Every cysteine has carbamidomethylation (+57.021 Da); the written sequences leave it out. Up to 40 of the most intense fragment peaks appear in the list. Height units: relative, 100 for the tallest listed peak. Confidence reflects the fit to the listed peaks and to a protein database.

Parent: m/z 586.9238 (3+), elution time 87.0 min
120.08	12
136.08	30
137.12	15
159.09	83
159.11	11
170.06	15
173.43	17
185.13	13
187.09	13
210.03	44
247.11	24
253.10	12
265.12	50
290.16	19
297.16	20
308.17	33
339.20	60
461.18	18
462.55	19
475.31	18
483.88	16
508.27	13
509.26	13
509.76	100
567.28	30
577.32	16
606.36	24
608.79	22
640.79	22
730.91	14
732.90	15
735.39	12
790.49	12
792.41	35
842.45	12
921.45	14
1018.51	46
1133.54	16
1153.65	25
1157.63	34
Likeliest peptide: EYWM[Oxidation]DPEGEMK[Label:13C(6)15N(2)]PGR[Label:13C(6)15N(4)] (prob. 99%)
Formula: C63[13C]12H109N13[15N]6O25S2 | Calculated monoisotopic mass: 1757.7508 Da | Intensity explained: 58% | Cleavages seen: 10 of 13 | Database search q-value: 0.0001 | From protein: Activated RNA polymerase II transcriptional coactivator p15 (SUB1, P53999) | Precursor neutral mass: 1757.750 Da
Annotated peaks:
120.08	12 none
136.08	30 immonium Y
137.12	15 none
159.09	83 immonium W
159.11	11 none
170.06	15 none
173.43	17 none
185.13	13 y1
187.09	13 none
210.03	44 none
247.11	24 none
253.10	12 none
265.12	50 a2
290.16	19 none
297.16	20 none
308.17	33 none
339.20	60 y3
461.18	18 b3-H2O
462.55	19 none
475.31	18 y4
483.88	16 none
508.27	13 none
509.26	13 none
509.76	100 y9^2
567.28	30 y10^2
577.32	16 none
606.36	24 y5
608.79	22 y11-CH4SO^2
640.79	22 y11^2
730.91	14 none
732.90	15 none
735.39	12 y6
790.49	12 none
792.41	35 y7
842.45	12 none
921.45	14 y8
1018.51	46 y9
1133.54	16 y10
1153.65	25 none
1157.63	34 none

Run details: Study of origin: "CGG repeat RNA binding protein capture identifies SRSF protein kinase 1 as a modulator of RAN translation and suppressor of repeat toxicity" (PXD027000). Organism: Homo sapiens. Sample details: strain: HEK293T; material: cells; extract: FLAG pull-down of PP7-tagged RNA. Protease used: trypsin. Recorded with HCD fragmentation (instrument: Orbitrap Fusion).